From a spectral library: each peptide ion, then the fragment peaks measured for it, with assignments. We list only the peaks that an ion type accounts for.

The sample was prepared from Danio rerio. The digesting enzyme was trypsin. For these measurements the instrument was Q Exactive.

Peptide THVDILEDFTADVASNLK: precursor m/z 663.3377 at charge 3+
145.098	17	int TA-CO
147.112	15	y1+
155.081	13	int TA-H2O
173.091	15	int TA
201.123	22	int DI-CO
215.138	21	int LE-CO
227.065	16	int ED-H2O
229.118	24	int DI
239.114	90	b2+
243.132	19	int LE
245.077	19	int ED
286.139	21	int ADV
338.181	54	b3+
374.240	20	y3+
453.209	76	b4+
461.272	60	y4+
532.308	61	y5+
566.292	100	b5+
631.377	47	y6+
679.377	30	b6+
746.407	100	y7+
808.411	40	b7+
817.445	52	y8+
923.446	74	b8+
Conf.: 0.99

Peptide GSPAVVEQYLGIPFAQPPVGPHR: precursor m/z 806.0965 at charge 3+
169.096	22	int PA
175.119	10	y1+
201.123	13	int VE-CO
214.118	12	a3+
217.133	22	int PF-CO
229.118	9	int VE
242.113	9	b3+
245.128	28	int PF
268.165	15	int PAV
313.151	19	b4+
316.164	16	int PFA
380.217	14	y7++
412.219	16	b5+
444.223	17	int PFAQ
466.252	13	y4+
601.823	5	y11++
624.330	9	int PAVVEQ
662.375	17	y6+
742.402	8	y7-NH3+
759.424	100	y7+
887.480	12	y8+
1202.640	74	y11+
1372.740	11	y13+
Conf.: 0.99